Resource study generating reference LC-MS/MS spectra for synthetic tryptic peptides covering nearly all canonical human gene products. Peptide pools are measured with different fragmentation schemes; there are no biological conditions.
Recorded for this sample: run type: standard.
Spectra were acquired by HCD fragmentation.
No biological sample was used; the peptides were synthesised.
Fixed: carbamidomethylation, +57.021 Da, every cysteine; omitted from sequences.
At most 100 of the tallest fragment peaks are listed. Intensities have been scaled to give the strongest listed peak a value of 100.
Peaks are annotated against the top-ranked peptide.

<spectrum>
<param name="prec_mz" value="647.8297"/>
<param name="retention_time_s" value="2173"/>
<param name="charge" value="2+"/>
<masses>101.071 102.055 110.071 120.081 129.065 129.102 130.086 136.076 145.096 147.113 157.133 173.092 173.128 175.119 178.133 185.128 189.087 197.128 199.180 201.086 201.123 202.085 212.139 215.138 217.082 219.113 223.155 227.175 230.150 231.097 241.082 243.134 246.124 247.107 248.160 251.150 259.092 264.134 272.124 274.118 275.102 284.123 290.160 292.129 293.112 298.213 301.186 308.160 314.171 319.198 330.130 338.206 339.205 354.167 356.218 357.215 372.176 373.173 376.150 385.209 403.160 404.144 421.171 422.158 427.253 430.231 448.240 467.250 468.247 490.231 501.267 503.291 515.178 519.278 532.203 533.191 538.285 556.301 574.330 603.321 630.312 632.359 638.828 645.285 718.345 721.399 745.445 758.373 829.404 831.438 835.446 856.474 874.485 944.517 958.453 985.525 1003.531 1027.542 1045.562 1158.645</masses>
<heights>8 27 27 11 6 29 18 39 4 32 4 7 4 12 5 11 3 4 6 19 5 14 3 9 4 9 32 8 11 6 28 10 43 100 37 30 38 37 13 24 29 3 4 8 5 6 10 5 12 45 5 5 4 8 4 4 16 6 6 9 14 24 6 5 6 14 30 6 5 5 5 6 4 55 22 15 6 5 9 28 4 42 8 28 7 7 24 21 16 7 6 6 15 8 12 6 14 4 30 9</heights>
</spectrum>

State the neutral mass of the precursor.
It is 1293.645 Da, since (m/z − 1.00728) × 2 gives that value.

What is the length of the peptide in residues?
It has 11 residues.

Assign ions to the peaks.
519.278	y5
319.198	y3
632.359	y6
136.076	imm(Y)
259.092	internal EE
248.160	y2
264.134	a2
147.113	y1
448.240	y4
275.102	b2-NH3
129.102	y1-H2O
645.285	b5-H2O
241.082	internal EE-H2O
102.055	imm(E)
745.445	y7
274.118	b2-H2O
404.144	b3-NH3
532.203	b4-H2O
758.373	b6-H2O
201.086	internal AE
130.086	y1-NH3
372.176	internal EEL
829.404	b7-H2O
533.191	b4-NH3
874.485	y8
1003.531	y9
403.160	b3-H2O
430.231	y4-H2O
272.124	internal AEA
314.171	internal LAE
958.453	b8-H2O
230.150	y2-H2O
185.128	internal LA
301.186	y3-H2O
243.134	internal EL
215.138	internal EL-CO
385.209	internal LAEA
101.071	a1
638.828	precursor-H2O++
354.167	internal EEL-H2O
227.175	internal LL
292.129	b2
173.092	internal AT
373.173	internal AEAT
298.213	internal LLA
856.474	y8-H2O
985.525	y9-H2O
421.171	b3
199.180	internal LL-CO
231.097	internal EE-CO
427.253	internal ELLA
501.267	y5-H2O
338.206	internal ELL-H2O
422.158	internal YEE
293.112	internal YE
356.218	internal ELL
145.096	internal AT-CO
157.133	internal LA-CO

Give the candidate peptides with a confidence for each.
QYEELLAEATK
Estimated probability: 99%
Next best: -
Further peaks fit a co-eluting peptide: HLTLIDLSNNR [z=2] - y1 175.119, b2 251.150, y5 603.321, y6 718.345, y8 944.517, y9 1045.562, y10 1158.645